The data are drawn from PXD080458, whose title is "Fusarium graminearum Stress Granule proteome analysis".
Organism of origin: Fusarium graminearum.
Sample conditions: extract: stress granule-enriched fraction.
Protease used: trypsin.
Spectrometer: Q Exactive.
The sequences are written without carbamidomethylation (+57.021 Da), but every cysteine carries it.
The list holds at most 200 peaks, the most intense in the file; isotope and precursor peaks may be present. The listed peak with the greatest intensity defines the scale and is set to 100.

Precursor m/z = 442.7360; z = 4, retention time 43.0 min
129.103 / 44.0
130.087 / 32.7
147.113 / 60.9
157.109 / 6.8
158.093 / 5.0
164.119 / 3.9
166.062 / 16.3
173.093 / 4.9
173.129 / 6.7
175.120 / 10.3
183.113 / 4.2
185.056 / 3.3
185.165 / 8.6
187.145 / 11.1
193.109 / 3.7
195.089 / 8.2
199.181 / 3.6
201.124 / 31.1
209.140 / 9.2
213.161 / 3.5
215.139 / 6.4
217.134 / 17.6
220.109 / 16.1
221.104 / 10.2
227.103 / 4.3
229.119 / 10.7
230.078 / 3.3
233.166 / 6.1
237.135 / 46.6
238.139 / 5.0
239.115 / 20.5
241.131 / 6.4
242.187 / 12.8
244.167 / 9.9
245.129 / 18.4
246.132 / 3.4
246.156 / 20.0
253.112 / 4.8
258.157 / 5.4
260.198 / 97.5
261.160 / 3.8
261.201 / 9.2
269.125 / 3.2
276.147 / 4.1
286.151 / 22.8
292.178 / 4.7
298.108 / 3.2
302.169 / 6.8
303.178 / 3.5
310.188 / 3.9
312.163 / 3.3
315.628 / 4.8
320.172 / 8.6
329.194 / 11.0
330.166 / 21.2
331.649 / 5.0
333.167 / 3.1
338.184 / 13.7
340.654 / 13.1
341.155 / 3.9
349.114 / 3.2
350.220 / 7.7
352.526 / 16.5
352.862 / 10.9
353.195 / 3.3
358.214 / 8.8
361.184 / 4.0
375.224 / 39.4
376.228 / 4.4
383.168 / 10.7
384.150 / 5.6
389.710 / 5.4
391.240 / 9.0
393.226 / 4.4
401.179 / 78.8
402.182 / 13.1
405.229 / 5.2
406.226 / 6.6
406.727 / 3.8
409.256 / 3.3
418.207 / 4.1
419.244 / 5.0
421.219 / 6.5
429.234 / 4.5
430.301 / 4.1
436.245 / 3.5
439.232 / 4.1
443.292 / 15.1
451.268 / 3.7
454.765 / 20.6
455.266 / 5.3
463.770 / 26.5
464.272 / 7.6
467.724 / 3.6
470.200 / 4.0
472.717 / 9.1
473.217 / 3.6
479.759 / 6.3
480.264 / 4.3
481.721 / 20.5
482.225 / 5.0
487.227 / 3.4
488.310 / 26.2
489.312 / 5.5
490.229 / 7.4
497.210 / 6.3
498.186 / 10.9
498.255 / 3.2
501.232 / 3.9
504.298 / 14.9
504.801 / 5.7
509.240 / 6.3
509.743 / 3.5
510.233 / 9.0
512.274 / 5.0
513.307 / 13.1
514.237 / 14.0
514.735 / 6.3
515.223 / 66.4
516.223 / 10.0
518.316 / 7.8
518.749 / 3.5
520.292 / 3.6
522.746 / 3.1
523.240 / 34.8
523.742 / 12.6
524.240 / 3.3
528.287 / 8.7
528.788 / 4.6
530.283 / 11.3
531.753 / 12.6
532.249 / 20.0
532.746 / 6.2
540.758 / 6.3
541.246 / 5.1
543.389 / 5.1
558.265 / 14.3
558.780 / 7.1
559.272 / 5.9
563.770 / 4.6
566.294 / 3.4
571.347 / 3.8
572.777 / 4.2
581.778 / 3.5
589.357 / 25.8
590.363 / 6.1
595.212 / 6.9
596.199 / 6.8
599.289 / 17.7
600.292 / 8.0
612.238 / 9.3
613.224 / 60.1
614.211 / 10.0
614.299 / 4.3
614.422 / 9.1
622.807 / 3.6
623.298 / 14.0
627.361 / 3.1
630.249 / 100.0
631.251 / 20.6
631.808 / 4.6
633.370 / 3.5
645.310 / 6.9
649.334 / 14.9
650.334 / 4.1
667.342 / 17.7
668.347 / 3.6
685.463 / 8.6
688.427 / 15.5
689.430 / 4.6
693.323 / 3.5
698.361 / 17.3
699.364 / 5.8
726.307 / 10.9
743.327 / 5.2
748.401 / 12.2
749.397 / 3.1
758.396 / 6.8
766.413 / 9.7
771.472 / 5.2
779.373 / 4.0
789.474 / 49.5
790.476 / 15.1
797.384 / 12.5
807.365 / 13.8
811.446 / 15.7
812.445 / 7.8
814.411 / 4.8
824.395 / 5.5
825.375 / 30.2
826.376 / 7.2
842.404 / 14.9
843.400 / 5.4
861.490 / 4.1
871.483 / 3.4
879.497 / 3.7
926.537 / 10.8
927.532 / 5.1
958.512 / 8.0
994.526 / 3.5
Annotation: y1 = 147.113 | y2 = 260.198 | y3 = 375.224 | y4 = 488.310 | y5 = 589.357 | y6 = 688.427 | y7 = 789.474 | y8 = 926.537 | y8 2+ = 463.770 | y9 2+ = 513.307 | y11 2+ = 627.361 | b2 = 286.151 | b3 = 401.179 | b4 = 515.223 | b5 = 630.249 | b5 2+ = 315.628 | b6 = 743.327 | b7 = 842.404 | b9 2+ = 540.758 | y1-H2O = 129.103 | y1-NH3 = 130.087 | y2-H2O = 242.187 | y5-H2O = 571.347 | y8-H2O 2+ = 454.765 | y9-H2O 2+ = 504.298 | b2-NH3 = 269.125 | b3-H2O = 383.168 | b3-NH3 = 384.150 | b4-H2O = 497.210 | b5-H2O = 612.238 | b5-NH3 = 613.224 | b6-NH3 = 726.307 | b7-H2O = 824.395 | b7-NH3 = 825.375 | b8-NH3 2+ = 481.721 | b9-H2O 2+ = 531.753 | b9-NH3 2+ = 532.249 | b10-NH3 2+ = 581.778 | b11-H2O 2+ = 631.808 | a2 = 258.157 | a4 = 487.227 | a7 = 814.411 | int(TV-CO) = 173.129 | int(TV-H2O) = 183.113 | int(LV-CO) = 185.165 | int(TL-CO) = 187.145 | int(TV) = 201.124 | int(VH-CO) = 209.140 | int(LV) = 213.161 | int(TL) = 215.139 | int(HT-H2O) = 221.104 | int(DL) = 229.119 | int(DN) = 230.078 | int(VH) = 237.135 | int(HT) = 239.115 | int(VHT-H2O) = 320.172 | int(TLD) = 330.166 | int(VHT) = 338.184 | int(LVH) = 350.220 | int(VTLD) = 429.234 | int(HTVT) = 439.232 | int(LVHT) = 451.268 | int(VH) isotope = 238.139 | y2 isotope = 261.201 | y3 isotope = 376.228 | b3 isotope = 402.182 | y8-H2O 2+ isotope = 455.266 | y8 2+ isotope = 464.272 | b8-NH3 2+ isotope = 482.225 | y4 isotope = 489.312 | y9-H2O 2+ isotope = 504.801 | b4 isotope = 516.223 | b9-NH3 2+ isotope = 532.746 | y5 isotope = 590.363 | b5 isotope = 631.251 | y6 isotope = 689.430 | y7 isotope = 790.476 | b7-NH3 isotope = 826.376 | b7 isotope = 843.400
Proposed sequence: REDNDLVHTVTLDLK, 99%
Modifications: none
Formula: C75H126N22O27
Mass error: -0.8 ppm
Backbone bonds with an ion: 13 of 14
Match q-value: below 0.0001
Source protein: J domain-containing protein (FUG_LOCUS89396, A0A2H3HA84)
Residues: 278-292
Species: Gibberella zeae
Measured neutral mass: 1766.915 Da